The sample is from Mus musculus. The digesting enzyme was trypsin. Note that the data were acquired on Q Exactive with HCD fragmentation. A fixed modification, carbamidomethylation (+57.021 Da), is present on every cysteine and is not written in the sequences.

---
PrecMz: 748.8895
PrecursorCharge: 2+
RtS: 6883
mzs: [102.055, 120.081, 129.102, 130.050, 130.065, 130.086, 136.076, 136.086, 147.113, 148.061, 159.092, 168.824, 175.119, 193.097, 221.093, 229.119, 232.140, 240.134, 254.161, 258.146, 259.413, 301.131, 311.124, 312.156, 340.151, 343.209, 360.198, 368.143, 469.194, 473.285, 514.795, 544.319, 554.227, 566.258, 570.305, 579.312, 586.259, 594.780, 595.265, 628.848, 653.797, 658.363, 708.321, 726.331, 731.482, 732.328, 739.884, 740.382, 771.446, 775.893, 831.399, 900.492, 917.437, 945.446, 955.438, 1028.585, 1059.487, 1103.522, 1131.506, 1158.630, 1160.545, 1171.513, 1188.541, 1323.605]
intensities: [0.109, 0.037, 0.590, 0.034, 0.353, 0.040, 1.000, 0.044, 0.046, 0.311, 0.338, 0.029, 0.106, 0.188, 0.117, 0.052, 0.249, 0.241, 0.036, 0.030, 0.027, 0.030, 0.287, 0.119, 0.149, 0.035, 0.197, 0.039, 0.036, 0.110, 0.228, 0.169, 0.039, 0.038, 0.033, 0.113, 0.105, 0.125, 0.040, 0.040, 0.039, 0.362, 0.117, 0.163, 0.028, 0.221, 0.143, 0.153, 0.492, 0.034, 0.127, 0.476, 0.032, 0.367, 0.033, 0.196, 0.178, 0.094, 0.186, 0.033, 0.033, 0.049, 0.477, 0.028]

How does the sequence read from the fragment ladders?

Precursor m/z 748.8895 at 2+ works out to 1495.764 Da neutral mass.

y series read C-terminus first; origin at water plus a proton (19.018):
y1 175.119: +156.101 = R
y2 232.140: +57.021 = G
y3 360.198: +128.058 = Q
y4 473.285: +113.087 = L/I
y5 544.319: +71.034 = A
y6 658.363: +114.044 = N
y7 771.446: +113.083 = L/I
y8 900.492: +129.046 = E
y9 1028.585: +128.093 = K
MH+ minus the last y ion: 468.19 = a gap, left open

b ions: N-terminus first, starting mass one proton (1.007):
b 340.151: +339.144 = a gap, left open
b 469.194: +129.043 = E
b 726.331: +257.137 = perhaps E + K, or R + T (order unknown)

These steps get as far as <339.144>EKELNALQGR, leaving the gaps open. L is written for L/I.

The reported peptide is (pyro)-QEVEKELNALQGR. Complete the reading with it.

The gap of 339.144 is (pyro)-QEV, calculated 339.143.
Whole peptide: calculated 1495.763 Da, measured 1495.764.

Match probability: 0.99
Labelled peaks: y1 (175.119) | y2 (232.140) | y3 (360.198) | y4 (473.285) | y5 (544.319) | y6 (658.363) | y7 (771.446) | y8 (900.492) | y9 (1028.585) | y9++ (514.795) | y10++ (579.312) | y11++ (628.848) | b3 (340.151) | b4 (469.194) | b6 (726.331) | b6-H2O (708.321) | a3 (312.156) | precursor-H2O++ (739.884) | precursor-NH3++ (740.382) | immonium E (102.055)